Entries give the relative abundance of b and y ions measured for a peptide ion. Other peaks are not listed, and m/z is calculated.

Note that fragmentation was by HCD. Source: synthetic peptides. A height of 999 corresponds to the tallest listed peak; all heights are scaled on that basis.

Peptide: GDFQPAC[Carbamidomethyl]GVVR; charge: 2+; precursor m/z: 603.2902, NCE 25
175.12 20 y1
274.19 20 y2
320.12 100 b3
379.70 70 y7++
430.28 30 y4
443.73 20 y8++
448.18 70 b4
517.27 20 y9++
590.31 30 y5
661.35 40 y6
758.40 999 y7
886.46 40 y8

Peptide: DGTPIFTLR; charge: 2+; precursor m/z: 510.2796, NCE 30
173.06 60 b2
175.12 40 y1
274.10 140 b3
288.20 20 y2
373.73 769 y6++
389.25 90 y3
424.26 30 y7++
536.32 609 y4
649.40 250 y5
746.46 999 y6
847.50 10 y7

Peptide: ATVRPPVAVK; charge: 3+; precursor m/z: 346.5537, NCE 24
147.11 160 y1
173.09 110 b2
214.63 20 b4++
246.18 60 y2
263.16 60 b5++
305.70 20 y6++
311.69 10 b6++
317.22 80 y3
361.22 20 b7++
383.75 130 y7++
416.29 20 y4
428.26 30 b4
433.28 999 y8++
483.81 719 y9++
513.34 30 y5
610.39 70 y6
721.44 80 b7

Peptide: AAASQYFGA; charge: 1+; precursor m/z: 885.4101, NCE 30
143.08 673 b2
214.12 999 b3
294.14 304 y3
301.15 630 b4
429.21 901 b5
457.21 337 y4
592.27 836 b6
739.34 163 b7

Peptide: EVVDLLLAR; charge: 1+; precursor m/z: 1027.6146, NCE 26
175.12 150 y1
246.16 30 y2
359.24 20 y3
443.21 30 b4
472.32 30 y4
556.30 110 b5
585.41 999 y5
669.38 130 b6
700.44 40 y6
782.47 90 b7
799.50 10 y7
853.50 50 b8
898.57 100 y8

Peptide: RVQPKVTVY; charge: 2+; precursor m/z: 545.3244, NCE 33
182.08 200 y1
256.18 50 b2
281.15 230 y2
305.20 80 b5++
354.73 380 b6++
382.20 30 y3
384.24 999 b3
405.25 430 b7++
454.79 310 b8++
481.29 60 b4
609.38 470 b5
706.41 30 y6
708.45 500 b6
809.50 180 b7
908.57 30 b8

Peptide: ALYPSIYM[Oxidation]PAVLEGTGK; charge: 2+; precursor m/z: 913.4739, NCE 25
185.13 40 b2
348.19 40 b3
362.20 30 y4
491.25 20 y5
604.33 40 y6
645.36 20 b6
739.88 999 y14++
808.42 10 b7
821.41 340 y15++
871.49 160 y9
955.46 20 b8
1018.52 50 y10
1181.59 130 y11
1294.67 20 y12
1381.70 30 y13
1478.76 130 y14